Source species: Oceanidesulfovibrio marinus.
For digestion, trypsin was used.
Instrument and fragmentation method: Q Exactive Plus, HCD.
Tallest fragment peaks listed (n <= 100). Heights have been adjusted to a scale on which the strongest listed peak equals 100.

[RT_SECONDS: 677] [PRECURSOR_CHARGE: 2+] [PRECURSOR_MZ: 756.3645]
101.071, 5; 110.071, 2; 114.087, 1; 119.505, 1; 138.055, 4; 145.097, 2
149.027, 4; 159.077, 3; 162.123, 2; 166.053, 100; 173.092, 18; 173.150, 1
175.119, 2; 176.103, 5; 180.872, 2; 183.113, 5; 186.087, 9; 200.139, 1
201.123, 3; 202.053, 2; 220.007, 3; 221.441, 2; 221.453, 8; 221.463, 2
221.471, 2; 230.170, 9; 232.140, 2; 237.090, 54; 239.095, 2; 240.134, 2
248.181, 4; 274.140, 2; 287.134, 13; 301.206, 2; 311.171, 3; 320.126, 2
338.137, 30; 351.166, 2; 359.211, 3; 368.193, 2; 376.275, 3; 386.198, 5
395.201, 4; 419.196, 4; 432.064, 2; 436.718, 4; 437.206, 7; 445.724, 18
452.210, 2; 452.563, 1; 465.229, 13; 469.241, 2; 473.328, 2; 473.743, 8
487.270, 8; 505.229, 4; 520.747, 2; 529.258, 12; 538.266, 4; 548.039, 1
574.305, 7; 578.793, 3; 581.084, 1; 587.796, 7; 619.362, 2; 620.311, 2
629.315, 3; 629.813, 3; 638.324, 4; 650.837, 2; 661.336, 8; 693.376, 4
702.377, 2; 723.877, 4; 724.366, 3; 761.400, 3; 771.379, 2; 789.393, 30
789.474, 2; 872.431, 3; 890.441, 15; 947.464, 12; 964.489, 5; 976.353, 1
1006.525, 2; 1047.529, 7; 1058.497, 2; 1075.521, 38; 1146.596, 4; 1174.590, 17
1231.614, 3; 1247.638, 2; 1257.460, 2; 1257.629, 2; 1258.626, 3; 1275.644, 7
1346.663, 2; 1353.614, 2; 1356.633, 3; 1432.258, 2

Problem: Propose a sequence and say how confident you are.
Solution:
#1 (tmt)-AGESSQTGQVTAM(ox) - 99%

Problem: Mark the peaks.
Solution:
166.053 y1
237.090 y2
338.137 y3
437.206 y4
301.206 b1
487.270 b3
574.305 b4
661.336 b5
789.393 b6
890.441 b7
947.464 b8
1075.521 b9
1174.590 b10
1275.644 b11
1346.663 b12
173.092 y2-CH4SO
274.140 y3-CH4SO
320.126 y3-H2O
419.196 y4-H2O
771.379 b6-H2O
872.431 b7-H2O
1058.497 b9-NH3
1257.629 b11-H2O
761.400 a6
1047.529 a9
1146.596 a10
1247.638 a11
724.366 precursor-CH4SO 2+
159.077 internal TG
183.113 internal VT-H2O
186.087 internal GQ
201.123 internal VT
287.134 internal QTG
101.071 immonium Q
230.170 cleaved tag
1258.626 b11-H2O isotope

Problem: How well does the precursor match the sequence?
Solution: The calculated m/z is 756.3641, so the error is +0.5 ppm.

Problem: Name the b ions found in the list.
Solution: b1, b3, b4, b5, b6, b7, b8, b9, b10, b11 and b12.

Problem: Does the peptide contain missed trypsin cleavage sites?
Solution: Count: 0.